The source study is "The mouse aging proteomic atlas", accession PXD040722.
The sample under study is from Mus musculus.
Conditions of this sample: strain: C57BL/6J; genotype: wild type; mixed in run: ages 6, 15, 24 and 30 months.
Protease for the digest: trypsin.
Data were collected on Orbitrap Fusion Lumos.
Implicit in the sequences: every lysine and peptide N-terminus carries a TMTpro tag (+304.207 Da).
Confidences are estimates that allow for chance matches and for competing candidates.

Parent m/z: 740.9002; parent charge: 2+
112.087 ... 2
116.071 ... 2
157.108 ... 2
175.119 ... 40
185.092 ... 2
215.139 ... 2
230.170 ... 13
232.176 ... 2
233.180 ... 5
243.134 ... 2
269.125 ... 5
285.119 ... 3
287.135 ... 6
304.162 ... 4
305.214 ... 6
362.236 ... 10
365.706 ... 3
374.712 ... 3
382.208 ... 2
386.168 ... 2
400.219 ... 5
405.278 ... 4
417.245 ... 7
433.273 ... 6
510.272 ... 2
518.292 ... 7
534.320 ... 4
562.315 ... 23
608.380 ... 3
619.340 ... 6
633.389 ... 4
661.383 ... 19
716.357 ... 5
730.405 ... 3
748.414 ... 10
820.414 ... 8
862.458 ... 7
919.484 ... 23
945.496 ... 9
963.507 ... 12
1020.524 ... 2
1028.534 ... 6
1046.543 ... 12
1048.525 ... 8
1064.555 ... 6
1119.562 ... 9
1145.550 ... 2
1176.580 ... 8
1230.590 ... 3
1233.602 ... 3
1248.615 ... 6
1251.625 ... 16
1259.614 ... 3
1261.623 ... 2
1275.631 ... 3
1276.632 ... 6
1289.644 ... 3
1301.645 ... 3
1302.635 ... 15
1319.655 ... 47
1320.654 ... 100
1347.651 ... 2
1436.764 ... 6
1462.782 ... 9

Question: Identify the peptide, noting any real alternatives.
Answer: GAEVSNTTLER [0.99]

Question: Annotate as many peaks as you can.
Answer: 112.09 (imm. R-NH3), 157.11 (y1-H2O), 175.12 (y1), 215.14 (internal TL), 243.13 (internal LE), 287.14 (y2-NH3), 304.16 (y2), 305.21 (intact tag), 362.24 (b1), 400.22 (y3-NH3), 405.28 (a2), 417.25 (y3), 433.27 (b2), 518.29 (y4), 534.32 (a3), 562.32 (b3), 619.34 (y5), 633.39 (a4), 661.38 (b4), 716.36 (y6-NH3), 730.41 (b5-H2O), 748.41 (b5), 820.41 (y7), 862.46 (b6), 919.48 (y8), 945.50 (b7-H2O), 963.51 (b7), 1046.54 (b8-H2O), 1048.53 (y9), 1064.56 (b8), 1119.56 (y10), 1289.64 (b10-NH3)